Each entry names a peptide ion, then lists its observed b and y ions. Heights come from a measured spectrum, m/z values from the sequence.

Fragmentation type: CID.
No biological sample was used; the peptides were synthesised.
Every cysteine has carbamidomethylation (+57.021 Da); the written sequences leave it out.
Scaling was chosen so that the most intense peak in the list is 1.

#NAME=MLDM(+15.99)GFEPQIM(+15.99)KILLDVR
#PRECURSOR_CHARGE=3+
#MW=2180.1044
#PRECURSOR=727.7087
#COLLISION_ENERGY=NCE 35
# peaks
mz:245.132 | rel:0.057 | ion:b2
mz:274.187 | rel:0.439 | ion:y2
mz:308.195 | rel:0.006 | ion:y5++
mz:360.159 | rel:0.084 | ion:b3
mz:389.214 | rel:0.030 | ion:y3
mz:428.784 | rel:0.016 | ion:y7++
mz:502.298 | rel:0.091 | ion:y4
mz:502.302 | rel:0.091 | ion:y8++
mz:507.194 | rel:0.059 | ion:b4
mz:558.844 | rel:0.050 | ion:y9++
mz:564.216 | rel:0.040 | ion:b5
mz:615.382 | rel:0.098 | ion:y5
mz:622.873 | rel:0.022 | ion:y10++
mz:671.400 | rel:0.320 | ion:y11++
mz:711.284 | rel:0.144 | ion:b6
mz:728.466 | rel:0.001 | ion:y6
mz:735.921 | rel:0.060 | ion:y12++
mz:783.872 | rel:0.040 | ion:b13++
mz:809.455 | rel:0.178 | ion:y13++
mz:837.966 | rel:0.581 | ion:y14++
mz:840.327 | rel:0.206 | ion:b7
mz:840.414 | rel:0.206 | ion:b14++
mz:856.561 | rel:0.029 | ion:y7
mz:896.956 | rel:0.029 | ion:b15++
mz:911.484 | rel:0.305 | ion:y15++
mz:937.379 | rel:0.180 | ion:b8
mz:954.469 | rel:0.494 | ion:b16++
mz:968.997 | rel:1.000 | ion:y16++
mz:1003.597 | rel:0.018 | ion:y8
mz:1025.539 | rel:0.122 | ion:y17++
mz:1065.438 | rel:0.021 | ion:b9
mz:1116.681 | rel:0.008 | ion:y9
mz:1178.522 | rel:0.026 | ion:b10
mz:1244.740 | rel:0.011 | ion:y10
mz:1325.557 | rel:0.009 | ion:b11
mz:1341.792 | rel:0.017 | ion:y11
mz:1453.652 | rel:0.002 | ion:b12
mz:1566.736 | rel:0.002 | ion:b13

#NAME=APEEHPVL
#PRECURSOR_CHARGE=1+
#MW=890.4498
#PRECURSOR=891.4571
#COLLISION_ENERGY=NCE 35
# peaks
mz:298.140 | rel:0.003 | ion:b3
mz:328.223 | rel:0.047 | ion:y3
mz:427.182 | rel:0.013 | ion:b4
mz:465.282 | rel:0.067 | ion:y4
mz:564.241 | rel:1.000 | ion:b5
mz:594.325 | rel:0.076 | ion:y5
mz:661.294 | rel:0.062 | ion:b6
mz:723.367 | rel:0.046 | ion:y6
mz:760.362 | rel:0.437 | ion:b7
mz:820.420 | rel:0.056 | ion:y7

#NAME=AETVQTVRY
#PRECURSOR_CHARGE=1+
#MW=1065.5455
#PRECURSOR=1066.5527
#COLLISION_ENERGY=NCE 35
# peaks
mz:302.135 | rel:0.007 | ion:b3
mz:338.182 | rel:0.027 | ion:y2
mz:401.203 | rel:0.019 | ion:b4
mz:437.251 | rel:0.048 | ion:y3
mz:529.262 | rel:0.025 | ion:b5
mz:538.298 | rel:0.037 | ion:y4
mz:630.309 | rel:0.033 | ion:b6
mz:666.357 | rel:0.046 | ion:y5
mz:729.378 | rel:0.026 | ion:b7
mz:765.425 | rel:0.061 | ion:y6
mz:866.473 | rel:1.000 | ion:y7
mz:885.479 | rel:0.337 | ion:b8
mz:995.516 | rel:0.010 | ion:y8

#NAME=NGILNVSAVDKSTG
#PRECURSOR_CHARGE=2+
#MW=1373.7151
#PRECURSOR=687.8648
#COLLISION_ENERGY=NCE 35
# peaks
mz:264.119 | rel:0.014 | ion:y3
mz:285.156 | rel:0.351 | ion:b3
mz:339.177 | rel:0.012 | ion:y7++
mz:392.214 | rel:0.111 | ion:y4
mz:398.240 | rel:0.121 | ion:b4
mz:432.227 | rel:0.036 | ion:y9++
mz:489.249 | rel:0.039 | ion:y10++
mz:507.241 | rel:0.342 | ion:y5
mz:512.283 | rel:0.088 | ion:b5
mz:545.791 | rel:0.086 | ion:y11++
mz:556.309 | rel:0.526 | ion:b11++
mz:599.825 | rel:0.317 | ion:b12++
mz:602.333 | rel:0.097 | ion:y12++
mz:606.309 | rel:0.278 | ion:y6
mz:611.351 | rel:1.000 | ion:b6
mz:630.843 | rel:0.042 | ion:y13++
mz:650.349 | rel:0.482 | ion:b13++
mz:677.346 | rel:0.217 | ion:y7
mz:698.383 | rel:0.046 | ion:b7
mz:764.378 | rel:0.755 | ion:y8
mz:769.420 | rel:0.095 | ion:b8
mz:863.447 | rel:0.156 | ion:y9
mz:868.489 | rel:0.254 | ion:b9
mz:977.490 | rel:0.402 | ion:y10
mz:983.516 | rel:0.169 | ion:b10
mz:1090.574 | rel:0.560 | ion:y11
mz:1111.611 | rel:0.113 | ion:b11
mz:1198.643 | rel:0.217 | ion:b12
mz:1203.658 | rel:0.019 | ion:y12
mz:1260.679 | rel:0.005 | ion:y13

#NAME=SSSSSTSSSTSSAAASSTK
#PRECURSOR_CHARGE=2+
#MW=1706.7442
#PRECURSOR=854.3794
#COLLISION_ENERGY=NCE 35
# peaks
mz:248.160 | rel:0.014 | ion:y2
mz:335.193 | rel:0.158 | ion:y3
mz:422.225 | rel:0.646 | ion:y4
mz:436.167 | rel:0.062 | ion:b5
mz:493.262 | rel:0.522 | ion:y5
mz:537.215 | rel:0.074 | ion:b6
mz:564.299 | rel:0.400 | ion:y6
mz:586.276 | rel:0.015 | ion:y13++
mz:635.336 | rel:0.341 | ion:y7
mz:636.799 | rel:0.033 | ion:y14++
mz:711.279 | rel:0.067 | ion:b8
mz:722.368 | rel:0.572 | ion:y8
mz:767.347 | rel:0.124 | ion:y17++
mz:798.311 | rel:0.118 | ion:b9
mz:809.400 | rel:0.709 | ion:y9
mz:899.359 | rel:0.068 | ion:b10
mz:910.448 | rel:0.628 | ion:y10
mz:986.391 | rel:0.068 | ion:b11
mz:997.480 | rel:0.913 | ion:y11
mz:1073.423 | rel:0.042 | ion:b12
mz:1084.512 | rel:1.000 | ion:y12
mz:1144.460 | rel:0.124 | ion:b13
mz:1171.544 | rel:0.749 | ion:y13
mz:1215.497 | rel:0.167 | ion:b14
mz:1272.591 | rel:0.437 | ion:y14
mz:1286.534 | rel:0.222 | ion:b15
mz:1359.623 | rel:0.221 | ion:y15
mz:1373.566 | rel:0.186 | ion:b16
mz:1446.655 | rel:0.045 | ion:y16
mz:1460.598 | rel:0.010 | ion:b17
mz:1561.646 | rel:0.015 | ion:b18

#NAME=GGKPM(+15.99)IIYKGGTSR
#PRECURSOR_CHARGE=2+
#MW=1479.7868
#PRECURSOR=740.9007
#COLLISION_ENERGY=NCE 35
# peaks
mz:243.145 | rel:0.011 | ion:b3
mz:262.151 | rel:0.007 | ion:y2
mz:340.198 | rel:0.010 | ion:b4
mz:357.204 | rel:0.006 | ion:b7++
mz:363.199 | rel:0.006 | ion:y3
mz:384.704 | rel:0.001 | ion:y7++
mz:420.220 | rel:0.020 | ion:y4
mz:441.246 | rel:0.009 | ion:y8++
mz:477.242 | rel:0.176 | ion:y5
mz:487.233 | rel:0.015 | ion:b5
mz:497.788 | rel:0.011 | ion:y9++
mz:502.784 | rel:0.002 | ion:b9++
mz:531.294 | rel:0.001 | ion:b10++
mz:571.305 | rel:0.015 | ion:y10++
mz:600.317 | rel:0.034 | ion:b6
mz:605.337 | rel:0.121 | ion:y6
mz:619.832 | rel:1.000 | ion:y11++
mz:683.879 | rel:0.154 | ion:y12++
mz:712.390 | rel:0.028 | ion:y13++
mz:713.401 | rel:0.078 | ion:b7
mz:768.400 | rel:0.276 | ion:y7
mz:876.465 | rel:0.039 | ion:b8
mz:881.484 | rel:0.239 | ion:y8
mz:994.568 | rel:0.106 | ion:y9
mz:1004.560 | rel:0.050 | ion:b9
mz:1061.581 | rel:0.005 | ion:b10
mz:1118.603 | rel:0.002 | ion:b11
mz:1141.603 | rel:0.029 | ion:y10
mz:1219.650 | rel:0.006 | ion:b12
mz:1238.656 | rel:0.301 | ion:y11
mz:1306.682 | rel:0.015 | ion:b13

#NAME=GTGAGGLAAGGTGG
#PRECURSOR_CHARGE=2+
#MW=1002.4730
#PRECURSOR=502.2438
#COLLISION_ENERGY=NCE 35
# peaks
mz:159.076 | rel:0.032 | ion:b2
mz:216.098 | rel:0.063 | ion:b3
mz:234.108 | rel:0.055 | ion:y3
mz:287.135 | rel:0.147 | ion:b4
mz:291.130 | rel:0.131 | ion:y4
mz:344.156 | rel:0.087 | ion:b5
mz:348.151 | rel:0.840 | ion:y5
mz:401.178 | rel:0.156 | ion:b6
mz:419.188 | rel:1.000 | ion:y6
mz:490.226 | rel:0.998 | ion:y7
mz:514.262 | rel:0.244 | ion:b7
mz:585.299 | rel:0.484 | ion:b8
mz:603.310 | rel:0.131 | ion:y8
mz:656.336 | rel:0.897 | ion:b9
mz:660.331 | rel:0.206 | ion:y9
mz:713.358 | rel:0.235 | ion:b10
mz:717.353 | rel:0.332 | ion:y10
mz:770.379 | rel:0.076 | ion:b11
mz:788.390 | rel:0.108 | ion:y11
mz:845.411 | rel:0.011 | ion:y12
mz:871.427 | rel:0.323 | ion:b12
mz:928.448 | rel:0.012 | ion:b13
mz:946.459 | rel:0.003 | ion:y13

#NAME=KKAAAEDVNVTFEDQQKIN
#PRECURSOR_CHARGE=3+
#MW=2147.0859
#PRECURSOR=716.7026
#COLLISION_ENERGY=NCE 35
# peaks
mz:246.145 | rel:0.015 | ion:y2
mz:251.653 | rel:0.001 | ion:y4++
mz:257.197 | rel:0.010 | ion:b2
mz:300.179 | rel:0.003 | ion:b6++
mz:328.234 | rel:0.011 | ion:b3
mz:357.693 | rel:0.042 | ion:b7++
mz:373.196 | rel:0.006 | ion:y6++
mz:374.240 | rel:0.036 | ion:y3
mz:399.271 | rel:0.010 | ion:b4
mz:407.227 | rel:0.196 | ion:b8++
mz:464.248 | rel:0.035 | ion:b9++
mz:470.309 | rel:0.013 | ion:b5
mz:502.298 | rel:0.020 | ion:y4
mz:511.251 | rel:0.017 | ion:y8++
mz:513.783 | rel:0.180 | ion:b10++
mz:561.775 | rel:0.009 | ion:y9++
mz:564.306 | rel:0.170 | ion:b11++
mz:599.351 | rel:0.023 | ion:b6
mz:611.309 | rel:0.010 | ion:y10++
mz:630.357 | rel:0.052 | ion:y5
mz:637.841 | rel:0.161 | ion:b12++
mz:668.331 | rel:0.038 | ion:y11++
mz:702.362 | rel:0.186 | ion:b13++
mz:745.384 | rel:0.054 | ion:y6
mz:759.875 | rel:0.108 | ion:b14++
mz:775.378 | rel:0.010 | ion:y13++
mz:813.446 | rel:0.041 | ion:b8
mz:823.905 | rel:0.138 | ion:b15++
mz:874.427 | rel:0.071 | ion:y7
mz:875.418 | rel:0.027 | ion:y15++
mz:887.934 | rel:0.547 | ion:b16++
mz:910.937 | rel:0.016 | ion:y16++
mz:927.489 | rel:0.023 | ion:b9
mz:946.455 | rel:0.058 | ion:y17++
mz:951.981 | rel:1.000 | ion:b17++
mz:1008.523 | rel:0.650 | ion:b18++
mz:1010.503 | rel:0.086 | ion:y18++
mz:1021.495 | rel:0.052 | ion:y8
mz:1026.558 | rel:0.042 | ion:b10
mz:1122.543 | rel:0.060 | ion:y9
mz:1127.605 | rel:0.018 | ion:b11
mz:1221.611 | rel:0.002 | ion:y10
mz:1274.674 | rel:0.005 | ion:b12
mz:1335.654 | rel:0.001 | ion:y11
mz:1403.717 | rel:0.001 | ion:b13
mz:1434.722 | rel:0.001 | ion:y12
mz:1518.743 | rel:0.002 | ion:b14

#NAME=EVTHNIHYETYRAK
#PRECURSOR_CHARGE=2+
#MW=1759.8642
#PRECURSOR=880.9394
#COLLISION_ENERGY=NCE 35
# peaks
mz:330.166 | rel:0.008 | ion:b3
mz:374.251 | rel:0.035 | ion:y3
mz:465.738 | rel:0.004 | ion:y7++
mz:467.225 | rel:0.066 | ion:b4
mz:497.741 | rel:0.006 | ion:b8++
mz:534.267 | rel:0.014 | ion:y8++
mz:537.314 | rel:0.087 | ion:y4
mz:562.262 | rel:0.003 | ion:b9++
mz:581.268 | rel:0.181 | ion:b5
mz:612.786 | rel:0.003 | ion:b10++
mz:638.362 | rel:0.266 | ion:y5
mz:647.831 | rel:0.035 | ion:y10++
mz:694.318 | rel:0.295 | ion:b11++
mz:694.352 | rel:0.295 | ion:b6
mz:716.360 | rel:0.399 | ion:y11++
mz:767.405 | rel:0.919 | ion:y6
mz:772.368 | rel:0.228 | ion:b12++
mz:807.887 | rel:0.534 | ion:b13++
mz:831.411 | rel:0.218 | ion:b7
mz:930.468 | rel:0.519 | ion:y7
mz:994.474 | rel:0.166 | ion:b8
mz:1067.527 | rel:1.000 | ion:y8
mz:1123.517 | rel:0.169 | ion:b9
mz:1180.611 | rel:0.328 | ion:y9
mz:1224.564 | rel:0.022 | ion:b10
mz:1294.654 | rel:0.358 | ion:y10
mz:1387.628 | rel:0.033 | ion:b11
mz:1431.713 | rel:0.050 | ion:y11
mz:1532.760 | rel:0.011 | ion:y12
mz:1543.729 | rel:0.005 | ion:b12
mz:1614.766 | rel:0.004 | ion:b13

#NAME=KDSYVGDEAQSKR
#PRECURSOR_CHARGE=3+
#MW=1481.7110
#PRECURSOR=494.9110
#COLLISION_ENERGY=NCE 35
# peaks
mz:166.084 | rel:0.004 | ion:b3++
mz:175.119 | rel:0.033 | ion:y1
mz:195.627 | rel:0.004 | ion:y3++
mz:244.129 | rel:0.030 | ion:b2
mz:259.656 | rel:0.013 | ion:y4++
mz:295.174 | rel:0.295 | ion:y5++
mz:297.150 | rel:0.008 | ion:b5++
mz:303.214 | rel:0.029 | ion:y2
mz:331.161 | rel:0.012 | ion:b3
mz:359.696 | rel:0.399 | ion:y6++
mz:383.174 | rel:0.007 | ion:b7++
mz:390.246 | rel:0.153 | ion:y3
mz:417.209 | rel:0.155 | ion:y7++
mz:445.720 | rel:0.152 | ion:y8++
mz:447.696 | rel:0.015 | ion:b8++
mz:483.214 | rel:0.250 | ion:b9++
mz:495.254 | rel:0.004 | ion:y9++
mz:518.305 | rel:0.129 | ion:y4
mz:547.243 | rel:0.006 | ion:b10++
mz:576.786 | rel:0.083 | ion:y10++
mz:589.342 | rel:0.174 | ion:y5
mz:593.293 | rel:0.074 | ion:b5
mz:620.302 | rel:0.389 | ion:y11++
mz:650.314 | rel:0.045 | ion:b6
mz:654.807 | rel:0.010 | ion:b12++
mz:677.815 | rel:1.000 | ion:y12++
mz:718.384 | rel:0.117 | ion:y6
mz:765.341 | rel:0.188 | ion:b7
mz:833.411 | rel:0.044 | ion:y7
mz:890.433 | rel:0.096 | ion:y8
mz:894.384 | rel:0.080 | ion:b8
mz:965.421 | rel:0.013 | ion:b9
mz:989.501 | rel:0.019 | ion:y9
mz:1093.480 | rel:0.002 | ion:b10
mz:1180.512 | rel:0.002 | ion:b11

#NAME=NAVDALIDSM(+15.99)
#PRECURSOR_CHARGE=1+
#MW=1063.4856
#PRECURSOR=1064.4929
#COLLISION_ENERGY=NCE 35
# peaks
mz:368.112 | rel:0.043 | ion:y3
mz:400.183 | rel:0.033 | ion:b4
mz:471.220 | rel:0.077 | ion:b5
mz:481.196 | rel:0.143 | ion:y4
mz:584.304 | rel:0.654 | ion:b6
mz:594.280 | rel:0.210 | ion:y5
mz:665.317 | rel:0.127 | ion:y6
mz:697.388 | rel:1.000 | ion:b7
mz:780.344 | rel:0.195 | ion:y7
mz:812.415 | rel:0.440 | ion:b8
mz:879.413 | rel:0.112 | ion:y8
mz:899.447 | rel:0.564 | ion:b9
mz:950.450 | rel:0.023 | ion:y9

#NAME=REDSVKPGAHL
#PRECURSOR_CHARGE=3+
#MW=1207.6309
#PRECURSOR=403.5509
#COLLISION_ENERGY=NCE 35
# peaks
mz:132.102 | rel:0.032 | ion:y1
mz:199.113 | rel:0.002 | ion:y4++
mz:201.093 | rel:0.001 | ion:b3++
mz:244.609 | rel:0.017 | ion:b4++
mz:247.640 | rel:0.345 | ion:y5++
mz:269.161 | rel:0.083 | ion:y2
mz:286.151 | rel:0.044 | ion:b2
mz:294.143 | rel:0.011 | ion:b5++
mz:311.687 | rel:0.107 | ion:y6++
mz:340.198 | rel:0.024 | ion:y3
mz:358.190 | rel:0.005 | ion:b6++
mz:361.221 | rel:0.018 | ion:y7++
mz:397.219 | rel:0.045 | ion:y4
mz:401.178 | rel:0.001 | ion:b3
mz:404.737 | rel:0.001 | ion:y8++
mz:435.227 | rel:0.006 | ion:b8++
mz:462.251 | rel:0.040 | ion:y9++
mz:470.746 | rel:0.355 | ion:b9++
mz:488.210 | rel:0.107 | ion:b4
mz:494.272 | rel:1.000 | ion:y5
mz:539.275 | rel:0.890 | ion:b10++
mz:587.278 | rel:0.791 | ion:b5
mz:622.367 | rel:0.073 | ion:y6
mz:715.373 | rel:0.127 | ion:b6
mz:721.436 | rel:0.002 | ion:y7
mz:808.468 | rel:0.001 | ion:y8
mz:869.448 | rel:0.001 | ion:b8
mz:923.495 | rel:0.001 | ion:y9
mz:940.485 | rel:0.004 | ion:b9
mz:1052.537 | rel:0.001 | ion:y10